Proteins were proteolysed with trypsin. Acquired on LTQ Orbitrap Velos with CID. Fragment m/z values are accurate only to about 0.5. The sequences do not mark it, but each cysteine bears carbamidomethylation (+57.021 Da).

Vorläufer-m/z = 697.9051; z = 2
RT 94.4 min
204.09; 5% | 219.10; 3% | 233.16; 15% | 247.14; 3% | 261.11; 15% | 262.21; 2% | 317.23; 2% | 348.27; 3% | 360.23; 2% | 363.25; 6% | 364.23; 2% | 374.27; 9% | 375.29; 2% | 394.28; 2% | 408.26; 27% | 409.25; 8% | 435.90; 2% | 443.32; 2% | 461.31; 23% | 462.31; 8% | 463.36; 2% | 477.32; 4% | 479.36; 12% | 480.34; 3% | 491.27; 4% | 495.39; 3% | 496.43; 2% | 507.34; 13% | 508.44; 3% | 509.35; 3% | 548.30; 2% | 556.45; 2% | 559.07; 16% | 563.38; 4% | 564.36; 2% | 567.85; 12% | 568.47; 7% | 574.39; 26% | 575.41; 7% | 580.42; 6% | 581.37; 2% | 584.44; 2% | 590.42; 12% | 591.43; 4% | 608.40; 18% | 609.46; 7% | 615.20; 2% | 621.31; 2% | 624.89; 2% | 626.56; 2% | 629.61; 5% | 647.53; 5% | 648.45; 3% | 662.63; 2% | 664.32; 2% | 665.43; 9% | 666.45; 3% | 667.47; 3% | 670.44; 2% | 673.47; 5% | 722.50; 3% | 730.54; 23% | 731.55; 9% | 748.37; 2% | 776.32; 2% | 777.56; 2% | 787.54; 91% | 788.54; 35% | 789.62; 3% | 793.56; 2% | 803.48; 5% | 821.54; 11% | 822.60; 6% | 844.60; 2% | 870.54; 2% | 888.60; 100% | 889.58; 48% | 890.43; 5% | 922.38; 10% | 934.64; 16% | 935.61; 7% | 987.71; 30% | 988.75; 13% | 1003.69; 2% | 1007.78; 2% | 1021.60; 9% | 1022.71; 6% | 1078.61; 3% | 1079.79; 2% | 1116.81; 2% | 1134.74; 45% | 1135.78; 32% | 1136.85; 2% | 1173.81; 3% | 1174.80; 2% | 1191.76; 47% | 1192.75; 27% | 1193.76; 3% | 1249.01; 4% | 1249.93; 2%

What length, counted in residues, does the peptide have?
14 residues in total.

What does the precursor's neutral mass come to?
The value is 1393.796 Da, the product of (m/z − 1.00728) and 2.

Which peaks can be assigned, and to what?
y2: 204.09
y3: 317.23
y4: 374.27
y5: 461.31
y6: 574.39
y7: 673.47
y8: 730.54
y9: 787.54
y9^2+: 394.28
y10: 888.60
y11: 987.71
y12: 1134.74
y12^2+: 567.85
b2: 261.11
b3: 408.26
b4: 507.34
b5: 608.40
b6: 665.43
b7: 722.50
b8: 821.54
b9: 934.64
b10: 1021.60
b11: 1078.61
b12: 1191.76
y10-18: 870.54
y12-18: 1116.81
y12-18^2+: 559.07
b5-18: 590.42
b6-18: 647.53
b8-18: 803.48
b10-18: 1003.69
b12-18: 1173.81
a2: 233.16
a4: 479.36
a5: 580.42
y4 13C: 375.29
b3 13C: 409.25
y5 13C: 462.31
b4 13C: 508.44
y6 13C: 575.41
b5 13C: 609.46
b6 13C: 666.45
y8 13C: 731.55
y9 13C: 788.54
b8 13C: 822.60
y10 13C: 889.58
b9 13C: 935.61
y11 13C: 988.75
b10 13C: 1022.71
b11 13C: 1079.79
y12 13C: 1135.78
b12-18 13C: 1174.80
b12 13C: 1192.75

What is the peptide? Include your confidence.
FIFVTGGVLSGIGK [confident, 99%]

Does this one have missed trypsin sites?
No missed cleavages.

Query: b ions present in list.
b2, b3, b4, b5, b6, b7, b8, b9, b10, b11 and b12.

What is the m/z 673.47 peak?
The ion at m/z 673.47 is y7, corresponding to the last 7 residues (VLSGIGK), charge 1+.

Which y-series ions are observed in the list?
y2, y3, y4, y5, y6, y7, y8, y9, y10, y11 and y12.